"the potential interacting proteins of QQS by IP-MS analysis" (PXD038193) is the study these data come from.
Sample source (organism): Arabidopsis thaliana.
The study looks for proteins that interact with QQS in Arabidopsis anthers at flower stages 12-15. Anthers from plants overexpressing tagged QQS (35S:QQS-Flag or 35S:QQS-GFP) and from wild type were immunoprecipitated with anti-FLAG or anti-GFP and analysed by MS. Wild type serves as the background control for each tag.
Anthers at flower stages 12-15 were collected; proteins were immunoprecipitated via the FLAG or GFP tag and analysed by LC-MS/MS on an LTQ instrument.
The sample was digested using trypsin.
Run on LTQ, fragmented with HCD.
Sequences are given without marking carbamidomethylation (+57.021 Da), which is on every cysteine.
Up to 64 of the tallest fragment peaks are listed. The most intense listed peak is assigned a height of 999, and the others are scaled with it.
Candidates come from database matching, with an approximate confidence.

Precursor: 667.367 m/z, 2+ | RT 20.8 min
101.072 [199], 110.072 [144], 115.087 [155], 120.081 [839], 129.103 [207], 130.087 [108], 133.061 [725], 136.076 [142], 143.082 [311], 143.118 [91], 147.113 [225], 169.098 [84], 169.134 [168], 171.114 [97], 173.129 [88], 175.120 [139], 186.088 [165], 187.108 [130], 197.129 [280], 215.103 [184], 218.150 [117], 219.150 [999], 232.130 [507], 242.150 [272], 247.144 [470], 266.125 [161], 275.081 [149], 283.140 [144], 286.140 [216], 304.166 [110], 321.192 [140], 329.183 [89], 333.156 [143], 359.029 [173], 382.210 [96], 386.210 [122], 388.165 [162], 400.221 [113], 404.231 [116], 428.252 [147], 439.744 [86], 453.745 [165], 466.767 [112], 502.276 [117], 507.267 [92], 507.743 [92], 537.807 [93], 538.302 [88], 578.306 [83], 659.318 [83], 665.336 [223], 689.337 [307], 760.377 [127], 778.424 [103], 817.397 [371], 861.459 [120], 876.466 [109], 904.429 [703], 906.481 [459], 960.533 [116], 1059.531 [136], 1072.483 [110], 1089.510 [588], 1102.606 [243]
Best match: AAVSALQHQPVVN
How sure: 0.99
Other contenders: none in contention
Modified residues: none; Elemental formula: C58H96N18O18; Share of listed intensity explained: 30%; Bonds covered: 9 of 12; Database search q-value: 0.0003; Specificity: one end was not made by the enzyme
Annotated peaks: 133.061 is y1; 232.130 is y2; 906.481 is b9; 143.082 is b2; 242.150 is b3; 1102.606 is b11; 101.072 is imm. Q; 215.103 is y2-NH3; 453.745 is b9++; 115.087 is a2; 428.252 is y4; 110.072 is imm. H; 502.276 is b10++; 400.221 is b5; 778.424 is b8; 382.210 is b5-H2O; 507.267 is int(LQHQ); 329.183 is b4